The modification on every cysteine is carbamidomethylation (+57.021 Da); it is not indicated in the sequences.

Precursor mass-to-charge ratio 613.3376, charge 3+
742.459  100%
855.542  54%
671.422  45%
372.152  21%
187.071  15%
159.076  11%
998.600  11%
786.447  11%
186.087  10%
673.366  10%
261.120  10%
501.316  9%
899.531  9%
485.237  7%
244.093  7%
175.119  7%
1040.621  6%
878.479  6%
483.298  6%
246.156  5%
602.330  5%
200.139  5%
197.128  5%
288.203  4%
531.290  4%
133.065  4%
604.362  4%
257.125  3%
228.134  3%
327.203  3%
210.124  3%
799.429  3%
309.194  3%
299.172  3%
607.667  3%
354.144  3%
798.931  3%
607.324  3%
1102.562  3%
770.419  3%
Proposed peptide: QLGPGAIVSHGGIDYVVR (confidence 0.90)
Modified residues: none; Theoretical neutral mass: 1836.9846 Da; Explained intensity: 8%; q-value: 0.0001; Protein: Uncharacterized protein Rv2597 (Rv2597, P9WL73); Neutral mass: 1836.991 Da; Order not fixed by the main ion series: Q1-L2, P4-V8, S9-H10, G11-V17
Matched peaks:
175.119  y1
878.479  y8
799.429  y16^2 iso1
299.172  b3
607.667  parent-NH3^3
798.931  y16^2
607.324  parent-H2O^3
1102.562  y10
770.419  y15^2
Probable co-eluting peptide: QVVILAAGLDAR (2+, m/z 613.37): b2 228.134, y2 246.156, b3 327.203, y5 531.290, y6 602.330, y7 673.366, y8 786.447, y9 899.531, y10 998.600

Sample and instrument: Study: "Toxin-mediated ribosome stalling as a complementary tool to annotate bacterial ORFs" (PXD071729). Origin (species): Mycobacterium tuberculosis H37Rv. Enzymatic digestion was performed using trypsin. These spectra were measured on Orbitrap Eclipse.